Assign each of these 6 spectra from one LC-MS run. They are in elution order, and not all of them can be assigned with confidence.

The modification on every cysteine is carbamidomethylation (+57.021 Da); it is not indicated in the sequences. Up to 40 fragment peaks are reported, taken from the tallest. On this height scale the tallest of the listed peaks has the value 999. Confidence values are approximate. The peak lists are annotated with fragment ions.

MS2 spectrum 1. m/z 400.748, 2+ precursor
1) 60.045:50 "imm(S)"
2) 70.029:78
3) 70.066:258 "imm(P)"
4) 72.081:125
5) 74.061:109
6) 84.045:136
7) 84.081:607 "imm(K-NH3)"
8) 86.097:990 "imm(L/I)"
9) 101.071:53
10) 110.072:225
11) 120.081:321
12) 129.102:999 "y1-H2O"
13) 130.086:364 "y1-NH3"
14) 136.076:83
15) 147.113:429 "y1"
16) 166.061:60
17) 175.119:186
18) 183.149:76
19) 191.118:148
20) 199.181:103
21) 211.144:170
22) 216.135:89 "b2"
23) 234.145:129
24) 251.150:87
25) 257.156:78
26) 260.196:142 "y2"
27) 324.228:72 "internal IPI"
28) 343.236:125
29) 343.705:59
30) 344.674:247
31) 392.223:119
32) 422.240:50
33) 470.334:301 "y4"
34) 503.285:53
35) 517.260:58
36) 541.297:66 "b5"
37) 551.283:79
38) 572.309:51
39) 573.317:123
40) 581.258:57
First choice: KSDIPIK
Assignment confidence: weak

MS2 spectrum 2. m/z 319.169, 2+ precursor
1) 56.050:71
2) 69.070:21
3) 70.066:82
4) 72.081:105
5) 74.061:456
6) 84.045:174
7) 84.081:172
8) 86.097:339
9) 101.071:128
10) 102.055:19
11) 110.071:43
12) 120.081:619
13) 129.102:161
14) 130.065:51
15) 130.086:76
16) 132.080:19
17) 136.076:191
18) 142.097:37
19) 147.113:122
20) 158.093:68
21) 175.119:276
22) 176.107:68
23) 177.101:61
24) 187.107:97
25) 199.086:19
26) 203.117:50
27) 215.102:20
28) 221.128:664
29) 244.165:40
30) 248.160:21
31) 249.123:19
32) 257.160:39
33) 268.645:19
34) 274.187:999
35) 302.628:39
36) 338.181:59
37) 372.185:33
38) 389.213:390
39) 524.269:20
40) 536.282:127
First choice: unassigned

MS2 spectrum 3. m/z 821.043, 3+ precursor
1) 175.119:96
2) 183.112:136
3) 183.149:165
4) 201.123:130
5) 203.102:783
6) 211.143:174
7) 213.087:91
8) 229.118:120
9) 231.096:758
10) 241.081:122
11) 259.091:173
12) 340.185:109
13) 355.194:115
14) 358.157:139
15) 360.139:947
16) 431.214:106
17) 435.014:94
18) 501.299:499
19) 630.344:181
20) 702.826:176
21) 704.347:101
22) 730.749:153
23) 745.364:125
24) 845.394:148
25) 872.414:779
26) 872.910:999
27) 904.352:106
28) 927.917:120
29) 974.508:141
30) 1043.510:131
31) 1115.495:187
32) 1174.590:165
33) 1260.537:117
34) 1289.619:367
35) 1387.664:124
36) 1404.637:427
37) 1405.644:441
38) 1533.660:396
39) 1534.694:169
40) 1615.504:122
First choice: none found

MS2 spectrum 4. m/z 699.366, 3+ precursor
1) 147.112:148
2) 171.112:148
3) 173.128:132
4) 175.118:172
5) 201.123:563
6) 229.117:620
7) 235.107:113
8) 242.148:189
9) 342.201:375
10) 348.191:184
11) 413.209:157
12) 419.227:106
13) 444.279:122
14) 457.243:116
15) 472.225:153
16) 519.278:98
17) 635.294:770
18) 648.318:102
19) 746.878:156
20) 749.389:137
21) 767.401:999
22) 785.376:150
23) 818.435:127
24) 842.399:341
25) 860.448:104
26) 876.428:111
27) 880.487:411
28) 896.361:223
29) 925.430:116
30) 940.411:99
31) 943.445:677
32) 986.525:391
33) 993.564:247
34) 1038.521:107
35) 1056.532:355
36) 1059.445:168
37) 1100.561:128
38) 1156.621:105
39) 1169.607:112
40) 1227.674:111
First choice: no confident match

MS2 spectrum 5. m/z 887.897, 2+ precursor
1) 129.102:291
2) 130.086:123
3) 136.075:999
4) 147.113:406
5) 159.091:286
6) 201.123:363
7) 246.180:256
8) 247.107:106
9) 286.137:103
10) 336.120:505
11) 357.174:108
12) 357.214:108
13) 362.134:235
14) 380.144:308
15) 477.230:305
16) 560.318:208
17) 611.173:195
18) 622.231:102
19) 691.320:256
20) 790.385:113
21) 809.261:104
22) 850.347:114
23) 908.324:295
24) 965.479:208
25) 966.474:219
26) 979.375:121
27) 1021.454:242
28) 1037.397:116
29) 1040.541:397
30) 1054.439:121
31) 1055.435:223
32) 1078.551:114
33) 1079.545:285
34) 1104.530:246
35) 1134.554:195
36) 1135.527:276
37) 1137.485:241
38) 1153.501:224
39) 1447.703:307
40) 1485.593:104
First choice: unknown

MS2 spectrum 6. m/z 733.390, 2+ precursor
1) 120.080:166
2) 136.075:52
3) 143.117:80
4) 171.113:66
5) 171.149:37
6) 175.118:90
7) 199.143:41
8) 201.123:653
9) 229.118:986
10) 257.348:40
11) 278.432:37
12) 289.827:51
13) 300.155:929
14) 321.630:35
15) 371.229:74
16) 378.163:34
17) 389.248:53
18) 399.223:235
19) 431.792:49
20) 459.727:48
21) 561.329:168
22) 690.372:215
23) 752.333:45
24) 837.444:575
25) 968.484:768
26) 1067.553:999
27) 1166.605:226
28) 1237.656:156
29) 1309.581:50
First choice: unidentified

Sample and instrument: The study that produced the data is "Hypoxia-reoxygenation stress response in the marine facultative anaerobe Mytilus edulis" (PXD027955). The sample derives from Mytilus edulis. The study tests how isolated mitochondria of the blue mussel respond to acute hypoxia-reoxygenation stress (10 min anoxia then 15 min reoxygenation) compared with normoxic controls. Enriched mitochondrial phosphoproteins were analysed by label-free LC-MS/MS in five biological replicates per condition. Conditions of this sample: material: digestive gland mitochondria; extract: phosphoprotein enrichment; treatment: normoxic control. Protease used: trypsin. The data come from Q Exactive.